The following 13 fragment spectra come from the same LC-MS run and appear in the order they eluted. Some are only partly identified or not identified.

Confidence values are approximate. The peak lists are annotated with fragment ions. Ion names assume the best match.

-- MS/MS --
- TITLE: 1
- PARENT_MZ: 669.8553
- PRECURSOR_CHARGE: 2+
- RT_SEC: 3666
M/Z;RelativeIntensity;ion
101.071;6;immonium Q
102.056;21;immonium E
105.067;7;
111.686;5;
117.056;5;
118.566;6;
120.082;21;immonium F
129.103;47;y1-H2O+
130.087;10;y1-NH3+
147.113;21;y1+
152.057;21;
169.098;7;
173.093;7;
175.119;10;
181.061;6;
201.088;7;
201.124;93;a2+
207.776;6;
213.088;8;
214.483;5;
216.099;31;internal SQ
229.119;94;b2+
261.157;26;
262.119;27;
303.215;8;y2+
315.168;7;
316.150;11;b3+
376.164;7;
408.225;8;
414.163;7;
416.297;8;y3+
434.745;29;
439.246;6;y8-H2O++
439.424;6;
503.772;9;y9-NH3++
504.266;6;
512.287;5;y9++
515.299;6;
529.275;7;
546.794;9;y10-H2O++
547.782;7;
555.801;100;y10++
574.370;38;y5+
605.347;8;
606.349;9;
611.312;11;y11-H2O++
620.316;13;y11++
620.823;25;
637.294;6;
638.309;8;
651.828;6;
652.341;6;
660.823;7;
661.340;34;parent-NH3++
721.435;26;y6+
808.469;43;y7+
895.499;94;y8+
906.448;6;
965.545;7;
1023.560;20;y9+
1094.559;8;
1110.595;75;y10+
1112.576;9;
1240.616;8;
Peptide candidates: {"VESQSSFGTLRK": "99%"}
Mods: none
Theoretical neutral mass: 1337.6939 Da
Precursor error: +1.6 ppm

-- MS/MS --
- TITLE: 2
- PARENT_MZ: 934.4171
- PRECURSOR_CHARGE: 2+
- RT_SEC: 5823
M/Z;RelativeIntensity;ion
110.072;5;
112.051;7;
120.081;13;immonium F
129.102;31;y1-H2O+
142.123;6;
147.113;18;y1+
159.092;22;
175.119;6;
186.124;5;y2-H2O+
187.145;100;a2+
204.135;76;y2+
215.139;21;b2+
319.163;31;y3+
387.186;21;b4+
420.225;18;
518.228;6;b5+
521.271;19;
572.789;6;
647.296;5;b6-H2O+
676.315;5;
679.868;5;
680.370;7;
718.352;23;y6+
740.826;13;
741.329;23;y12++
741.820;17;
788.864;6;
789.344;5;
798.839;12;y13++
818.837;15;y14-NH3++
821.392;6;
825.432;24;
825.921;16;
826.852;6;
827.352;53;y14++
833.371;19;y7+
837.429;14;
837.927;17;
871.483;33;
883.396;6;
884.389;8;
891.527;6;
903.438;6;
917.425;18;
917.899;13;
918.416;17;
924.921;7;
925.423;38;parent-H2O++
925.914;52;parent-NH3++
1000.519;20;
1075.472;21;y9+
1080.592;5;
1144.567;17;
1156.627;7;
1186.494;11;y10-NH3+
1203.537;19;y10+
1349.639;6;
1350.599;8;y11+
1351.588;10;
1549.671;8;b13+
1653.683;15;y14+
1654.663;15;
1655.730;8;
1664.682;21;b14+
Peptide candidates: {"TIGDMFQNQDRNQ[Deamidated]DGK": "65%", "TIGDMFQNQDRN[Deamidated]QDGK": "35%"}
The doubt is over which residue is modified.

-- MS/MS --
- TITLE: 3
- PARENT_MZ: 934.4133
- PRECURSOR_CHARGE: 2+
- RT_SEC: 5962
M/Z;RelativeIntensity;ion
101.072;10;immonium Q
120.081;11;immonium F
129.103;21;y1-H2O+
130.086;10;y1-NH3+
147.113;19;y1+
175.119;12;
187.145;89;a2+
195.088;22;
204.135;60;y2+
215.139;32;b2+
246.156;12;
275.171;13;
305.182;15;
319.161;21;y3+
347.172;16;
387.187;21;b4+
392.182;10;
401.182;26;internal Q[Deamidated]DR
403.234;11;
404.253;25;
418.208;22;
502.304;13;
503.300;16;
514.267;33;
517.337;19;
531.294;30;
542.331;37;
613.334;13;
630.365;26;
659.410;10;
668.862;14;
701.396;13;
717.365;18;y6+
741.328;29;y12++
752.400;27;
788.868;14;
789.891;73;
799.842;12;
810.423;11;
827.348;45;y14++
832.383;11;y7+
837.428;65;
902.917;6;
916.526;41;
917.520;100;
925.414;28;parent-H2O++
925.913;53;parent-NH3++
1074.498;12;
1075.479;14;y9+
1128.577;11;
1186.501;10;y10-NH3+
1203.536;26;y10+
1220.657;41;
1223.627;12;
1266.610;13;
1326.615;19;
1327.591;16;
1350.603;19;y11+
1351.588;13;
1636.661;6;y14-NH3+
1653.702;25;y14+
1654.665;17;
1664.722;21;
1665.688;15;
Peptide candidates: {"TIGDMFQNQ[Deamidated]DRNQDGK": "60%", "TIGDMFQN[Deamidated]QDRNQDGK": "20%", "TIGDMFQ[Deamidated]NQDRNQDGK": "15%"}
The doubt is over which residue is modified.

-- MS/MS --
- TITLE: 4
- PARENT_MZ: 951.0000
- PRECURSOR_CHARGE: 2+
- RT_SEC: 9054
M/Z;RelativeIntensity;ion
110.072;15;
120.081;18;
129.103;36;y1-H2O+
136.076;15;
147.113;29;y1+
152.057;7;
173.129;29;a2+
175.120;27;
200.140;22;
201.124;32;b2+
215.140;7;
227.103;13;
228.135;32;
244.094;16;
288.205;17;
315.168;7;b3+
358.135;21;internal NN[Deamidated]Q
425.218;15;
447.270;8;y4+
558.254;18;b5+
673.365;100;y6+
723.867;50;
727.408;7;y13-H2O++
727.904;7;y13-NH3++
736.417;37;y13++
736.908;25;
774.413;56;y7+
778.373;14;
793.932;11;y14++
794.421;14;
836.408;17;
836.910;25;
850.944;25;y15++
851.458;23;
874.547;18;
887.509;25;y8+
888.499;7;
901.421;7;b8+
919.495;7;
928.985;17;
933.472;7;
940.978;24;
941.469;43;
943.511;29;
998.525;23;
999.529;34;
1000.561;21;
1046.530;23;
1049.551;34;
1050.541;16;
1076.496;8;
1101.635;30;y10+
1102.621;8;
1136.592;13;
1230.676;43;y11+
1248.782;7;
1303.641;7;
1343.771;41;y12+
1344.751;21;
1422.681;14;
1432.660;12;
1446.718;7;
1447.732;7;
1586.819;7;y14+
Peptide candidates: {"SLNN[Deamidated]QIETLLTPEGSRK": "75%", "SLNNQ[Deamidated]IETLLTPEGSRK": "20%"}
The doubt is over which residue is modified.

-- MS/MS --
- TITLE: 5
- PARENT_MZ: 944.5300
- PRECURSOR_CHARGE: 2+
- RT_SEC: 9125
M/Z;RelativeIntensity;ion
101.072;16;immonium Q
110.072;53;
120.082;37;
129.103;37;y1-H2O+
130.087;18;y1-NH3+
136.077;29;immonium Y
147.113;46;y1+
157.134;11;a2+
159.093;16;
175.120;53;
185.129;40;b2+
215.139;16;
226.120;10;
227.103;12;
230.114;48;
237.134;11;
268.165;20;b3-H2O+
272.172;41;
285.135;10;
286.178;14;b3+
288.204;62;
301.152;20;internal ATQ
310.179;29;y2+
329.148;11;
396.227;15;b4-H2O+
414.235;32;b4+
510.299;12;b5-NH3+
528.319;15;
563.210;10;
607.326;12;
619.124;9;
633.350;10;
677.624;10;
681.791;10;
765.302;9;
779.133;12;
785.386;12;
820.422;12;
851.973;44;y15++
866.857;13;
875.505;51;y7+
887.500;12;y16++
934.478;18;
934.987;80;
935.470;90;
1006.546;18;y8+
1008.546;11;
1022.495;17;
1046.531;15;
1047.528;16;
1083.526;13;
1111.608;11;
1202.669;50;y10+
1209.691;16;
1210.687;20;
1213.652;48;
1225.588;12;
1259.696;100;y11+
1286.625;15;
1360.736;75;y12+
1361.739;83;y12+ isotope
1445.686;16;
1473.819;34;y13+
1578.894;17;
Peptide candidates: {"LATQLTGPVMPVRNVYK selected as M+1": "90%"}
Mods: none
Theoretical neutral mass: 1886.0448 Da

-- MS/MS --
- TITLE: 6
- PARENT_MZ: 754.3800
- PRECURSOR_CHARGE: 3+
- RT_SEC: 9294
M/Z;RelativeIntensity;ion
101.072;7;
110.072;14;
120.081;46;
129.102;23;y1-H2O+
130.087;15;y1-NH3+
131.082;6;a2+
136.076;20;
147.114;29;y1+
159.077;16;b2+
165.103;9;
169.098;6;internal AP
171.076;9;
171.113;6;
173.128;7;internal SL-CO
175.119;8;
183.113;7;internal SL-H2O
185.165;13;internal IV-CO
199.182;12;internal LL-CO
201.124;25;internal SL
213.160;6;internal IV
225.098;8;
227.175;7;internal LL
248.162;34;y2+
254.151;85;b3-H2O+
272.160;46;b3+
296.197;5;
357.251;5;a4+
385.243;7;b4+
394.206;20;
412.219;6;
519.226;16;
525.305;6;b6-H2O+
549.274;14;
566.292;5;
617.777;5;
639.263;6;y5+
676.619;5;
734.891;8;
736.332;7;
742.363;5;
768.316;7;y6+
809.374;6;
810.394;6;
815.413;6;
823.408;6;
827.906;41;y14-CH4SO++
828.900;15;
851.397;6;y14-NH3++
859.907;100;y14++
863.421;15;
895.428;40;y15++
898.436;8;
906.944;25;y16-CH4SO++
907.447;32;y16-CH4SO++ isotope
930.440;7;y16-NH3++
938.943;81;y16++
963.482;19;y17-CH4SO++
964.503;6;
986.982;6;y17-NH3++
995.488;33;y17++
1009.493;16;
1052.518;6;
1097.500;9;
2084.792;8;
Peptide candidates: {"ASLLSAPPC[Carbamidomethyl]RDIVIEM[Oxidation]EDTK": "90%"}
Mods: carbamidomethylation on C9 and oxidation on M16
Theoretical neutral mass: 2260.1079 Da
Precursor error: +4.5 ppm

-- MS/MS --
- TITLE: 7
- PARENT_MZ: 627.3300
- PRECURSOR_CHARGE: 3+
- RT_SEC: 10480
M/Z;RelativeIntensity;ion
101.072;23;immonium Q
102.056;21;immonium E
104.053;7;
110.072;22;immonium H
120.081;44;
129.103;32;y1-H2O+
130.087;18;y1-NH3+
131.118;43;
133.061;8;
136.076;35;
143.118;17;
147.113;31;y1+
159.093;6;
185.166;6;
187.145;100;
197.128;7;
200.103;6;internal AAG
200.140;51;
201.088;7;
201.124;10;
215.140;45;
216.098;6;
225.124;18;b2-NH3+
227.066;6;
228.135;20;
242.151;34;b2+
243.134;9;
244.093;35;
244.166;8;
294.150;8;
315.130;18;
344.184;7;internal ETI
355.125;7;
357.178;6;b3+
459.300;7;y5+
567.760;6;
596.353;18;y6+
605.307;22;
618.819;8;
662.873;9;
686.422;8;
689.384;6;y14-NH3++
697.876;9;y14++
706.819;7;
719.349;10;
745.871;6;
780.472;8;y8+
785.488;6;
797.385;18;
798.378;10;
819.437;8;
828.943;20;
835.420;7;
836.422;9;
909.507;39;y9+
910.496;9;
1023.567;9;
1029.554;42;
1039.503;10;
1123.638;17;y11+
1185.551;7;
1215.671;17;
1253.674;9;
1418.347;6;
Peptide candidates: {"LQDQ[Deamidated]AAETIEALHAAGLK": "55%", "LQDQAAETIEALHAAGLK selected as M+1": "45%"}

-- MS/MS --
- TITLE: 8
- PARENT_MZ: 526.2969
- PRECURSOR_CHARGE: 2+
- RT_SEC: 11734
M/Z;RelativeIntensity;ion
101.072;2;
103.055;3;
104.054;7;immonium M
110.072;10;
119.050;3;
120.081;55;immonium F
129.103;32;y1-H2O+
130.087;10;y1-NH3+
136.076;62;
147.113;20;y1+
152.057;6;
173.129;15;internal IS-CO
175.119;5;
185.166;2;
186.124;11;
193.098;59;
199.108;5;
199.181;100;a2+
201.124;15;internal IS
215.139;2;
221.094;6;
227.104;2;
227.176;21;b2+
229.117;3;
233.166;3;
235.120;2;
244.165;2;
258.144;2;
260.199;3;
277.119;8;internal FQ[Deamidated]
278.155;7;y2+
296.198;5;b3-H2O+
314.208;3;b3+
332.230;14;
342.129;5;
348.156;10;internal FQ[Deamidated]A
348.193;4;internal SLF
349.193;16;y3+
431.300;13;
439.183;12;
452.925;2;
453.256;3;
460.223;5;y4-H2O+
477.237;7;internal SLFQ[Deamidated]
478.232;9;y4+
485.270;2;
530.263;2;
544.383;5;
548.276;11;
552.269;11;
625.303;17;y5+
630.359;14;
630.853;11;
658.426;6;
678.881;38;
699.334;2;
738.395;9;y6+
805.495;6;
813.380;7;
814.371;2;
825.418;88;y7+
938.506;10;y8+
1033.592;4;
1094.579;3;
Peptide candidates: {"LISLFQ[Deamidated]AMK": "99%"}
Mods: deamidation on Q6
Theoretical neutral mass: 1050.5784 Da
Precursor error: +0.8 ppm

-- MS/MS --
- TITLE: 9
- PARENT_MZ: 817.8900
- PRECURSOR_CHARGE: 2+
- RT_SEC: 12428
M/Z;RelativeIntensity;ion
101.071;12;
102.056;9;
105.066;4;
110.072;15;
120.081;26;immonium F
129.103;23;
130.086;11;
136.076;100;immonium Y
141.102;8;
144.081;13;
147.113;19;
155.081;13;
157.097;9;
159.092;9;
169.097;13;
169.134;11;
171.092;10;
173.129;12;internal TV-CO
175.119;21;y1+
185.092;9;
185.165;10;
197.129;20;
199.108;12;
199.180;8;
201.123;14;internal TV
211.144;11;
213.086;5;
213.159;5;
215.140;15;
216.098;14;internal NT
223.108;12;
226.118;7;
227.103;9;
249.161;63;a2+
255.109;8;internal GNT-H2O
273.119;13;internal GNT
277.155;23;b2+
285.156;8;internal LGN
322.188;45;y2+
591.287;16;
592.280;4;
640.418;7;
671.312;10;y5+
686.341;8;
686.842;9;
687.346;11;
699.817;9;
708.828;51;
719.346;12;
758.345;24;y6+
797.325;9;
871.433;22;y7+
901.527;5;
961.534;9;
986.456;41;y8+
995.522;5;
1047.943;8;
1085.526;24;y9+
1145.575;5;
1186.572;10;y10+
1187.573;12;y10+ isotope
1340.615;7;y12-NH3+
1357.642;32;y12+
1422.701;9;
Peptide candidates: {"YLGNTVDLSSFDFR selected as M+1": "60%", "YLGN[Deamidated]TVDLSSFDFR": "30%"}
A deamidated peptide is hard to tell from a heavier isotope of the unmodified one.

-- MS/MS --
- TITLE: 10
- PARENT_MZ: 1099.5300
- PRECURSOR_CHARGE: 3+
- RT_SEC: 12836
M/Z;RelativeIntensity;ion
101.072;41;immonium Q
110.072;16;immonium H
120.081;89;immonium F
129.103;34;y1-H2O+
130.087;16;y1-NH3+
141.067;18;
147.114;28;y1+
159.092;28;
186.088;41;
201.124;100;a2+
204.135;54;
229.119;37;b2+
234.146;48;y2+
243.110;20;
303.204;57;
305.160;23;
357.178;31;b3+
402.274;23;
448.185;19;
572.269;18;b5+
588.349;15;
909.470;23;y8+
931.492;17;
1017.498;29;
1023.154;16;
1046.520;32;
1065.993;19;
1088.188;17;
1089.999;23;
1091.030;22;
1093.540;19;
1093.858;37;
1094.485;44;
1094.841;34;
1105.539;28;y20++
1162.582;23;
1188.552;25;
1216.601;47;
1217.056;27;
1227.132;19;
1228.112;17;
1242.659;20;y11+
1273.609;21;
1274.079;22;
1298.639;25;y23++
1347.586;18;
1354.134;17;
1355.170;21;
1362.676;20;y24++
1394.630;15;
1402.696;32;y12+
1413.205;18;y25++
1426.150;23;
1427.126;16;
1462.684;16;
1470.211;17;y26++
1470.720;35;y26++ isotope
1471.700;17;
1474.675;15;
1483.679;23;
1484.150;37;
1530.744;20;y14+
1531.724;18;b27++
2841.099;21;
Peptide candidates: {"DIQNTQC[Carbamidomethyl]LLNVEHLSAGC[Carbamidomethyl]PHVTLQFADSK selected as M+1": "85%"}
Mods: carbamidomethylation on C7 and carbamidomethylation on C18
Theoretical neutral mass: 3294.5761 Da
Likely co-fragmented peptide: GGAFDGTM[Oxidation]NGPFGHGYGEGAGEGIDDVEWVVGK (3+), giving b3+ 186.088, y2+ 204.135, y3+ 303.204, y4+ 402.274, b5+ 448.185, y5+ 588.349, y8+ 931.492, y9+ 1046.520

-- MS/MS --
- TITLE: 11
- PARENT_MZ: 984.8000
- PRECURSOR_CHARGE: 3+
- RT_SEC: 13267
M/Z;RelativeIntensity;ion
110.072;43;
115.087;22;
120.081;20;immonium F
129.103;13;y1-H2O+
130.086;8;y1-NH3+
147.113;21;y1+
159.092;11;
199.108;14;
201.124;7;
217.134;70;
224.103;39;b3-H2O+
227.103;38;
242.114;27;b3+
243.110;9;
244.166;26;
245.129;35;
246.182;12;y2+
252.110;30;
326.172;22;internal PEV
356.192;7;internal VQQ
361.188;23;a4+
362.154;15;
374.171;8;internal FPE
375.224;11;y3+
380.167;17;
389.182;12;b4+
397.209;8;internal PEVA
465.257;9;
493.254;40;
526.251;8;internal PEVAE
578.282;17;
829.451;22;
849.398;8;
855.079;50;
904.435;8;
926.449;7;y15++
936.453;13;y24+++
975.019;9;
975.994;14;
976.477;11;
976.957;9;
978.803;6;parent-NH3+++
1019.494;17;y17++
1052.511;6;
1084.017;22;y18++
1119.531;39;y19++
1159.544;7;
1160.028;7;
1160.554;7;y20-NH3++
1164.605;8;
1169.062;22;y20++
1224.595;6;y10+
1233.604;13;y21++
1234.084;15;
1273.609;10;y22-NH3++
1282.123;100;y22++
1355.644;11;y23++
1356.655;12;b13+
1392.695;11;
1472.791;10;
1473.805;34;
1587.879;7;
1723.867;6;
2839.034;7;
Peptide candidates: {"GSPFPEVAESVQQELESYRAQEDEVK selected as M+1": "90%"}
Mods: none
Theoretical neutral mass: 2950.3832 Da

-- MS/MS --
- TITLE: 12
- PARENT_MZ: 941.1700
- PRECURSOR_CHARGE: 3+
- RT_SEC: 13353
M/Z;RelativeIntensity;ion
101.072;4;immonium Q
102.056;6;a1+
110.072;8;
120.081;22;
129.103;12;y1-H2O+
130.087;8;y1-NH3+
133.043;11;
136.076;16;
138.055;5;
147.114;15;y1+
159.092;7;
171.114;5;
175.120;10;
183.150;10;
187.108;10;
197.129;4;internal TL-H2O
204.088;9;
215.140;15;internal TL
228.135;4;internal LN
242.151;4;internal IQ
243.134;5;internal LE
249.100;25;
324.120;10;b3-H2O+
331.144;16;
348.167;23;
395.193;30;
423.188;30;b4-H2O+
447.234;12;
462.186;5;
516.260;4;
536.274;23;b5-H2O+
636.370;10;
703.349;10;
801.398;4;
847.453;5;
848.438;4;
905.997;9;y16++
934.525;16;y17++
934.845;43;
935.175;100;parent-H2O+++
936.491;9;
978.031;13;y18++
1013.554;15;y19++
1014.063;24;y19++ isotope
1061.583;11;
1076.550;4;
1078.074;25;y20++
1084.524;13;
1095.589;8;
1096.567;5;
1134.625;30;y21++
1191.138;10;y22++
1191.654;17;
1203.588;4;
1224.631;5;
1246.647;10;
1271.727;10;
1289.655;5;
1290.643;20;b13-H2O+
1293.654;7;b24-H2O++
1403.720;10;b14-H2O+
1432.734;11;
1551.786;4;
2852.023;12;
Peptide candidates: {"Q[Deamidated]PDVILEASGPEAIQIRDTLTQLNAK": "70%", "QPDVILEASGPEAIQIRDTLTQLNAK selected as M+1": "20%"}
A deamidated peptide is hard to tell from a heavier isotope of the unmodified one.

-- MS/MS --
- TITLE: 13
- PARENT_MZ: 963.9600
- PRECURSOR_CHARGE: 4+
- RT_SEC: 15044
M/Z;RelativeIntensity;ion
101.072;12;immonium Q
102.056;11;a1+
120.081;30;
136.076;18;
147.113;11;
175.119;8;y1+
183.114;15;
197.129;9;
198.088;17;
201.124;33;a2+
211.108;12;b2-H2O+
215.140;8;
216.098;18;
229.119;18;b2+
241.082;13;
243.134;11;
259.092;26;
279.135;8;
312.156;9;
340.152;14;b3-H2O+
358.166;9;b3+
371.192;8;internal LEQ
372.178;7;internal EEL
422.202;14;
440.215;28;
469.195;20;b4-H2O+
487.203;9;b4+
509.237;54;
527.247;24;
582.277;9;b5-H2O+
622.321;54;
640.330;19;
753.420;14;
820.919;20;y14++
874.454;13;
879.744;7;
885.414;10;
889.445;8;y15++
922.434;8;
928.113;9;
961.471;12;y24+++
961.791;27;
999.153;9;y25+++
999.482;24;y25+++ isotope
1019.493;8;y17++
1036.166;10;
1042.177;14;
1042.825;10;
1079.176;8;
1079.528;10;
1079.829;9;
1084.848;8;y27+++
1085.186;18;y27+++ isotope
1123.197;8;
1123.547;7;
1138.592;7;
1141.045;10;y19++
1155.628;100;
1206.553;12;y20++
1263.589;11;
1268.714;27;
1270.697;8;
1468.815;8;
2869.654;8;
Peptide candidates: {"EVEELEQLTQQLMQDMEHPQRQNVAVNELC[Carbamidomethyl]GR selected as M+1": "85%"}
Mods: carbamidomethylation on C30
Theoretical neutral mass: 3850.8037 Da

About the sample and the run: The sample was taken from Homo sapiens. HLA class I peptidomes were profiled by immunoprecipitation and LC-MS/MS across several cancer cell lines and primary fibroblasts to examine how protein abundance and turnover shape antigen presentation. Peptides from multiple allelic binding specificities were identified, and binding motifs were determined. Recorded for this sample: material: cells; extract: HLA class I bound peptides (immunoprecipitation); fraction: SCX fraction 2. Which fragmentation method? HCD.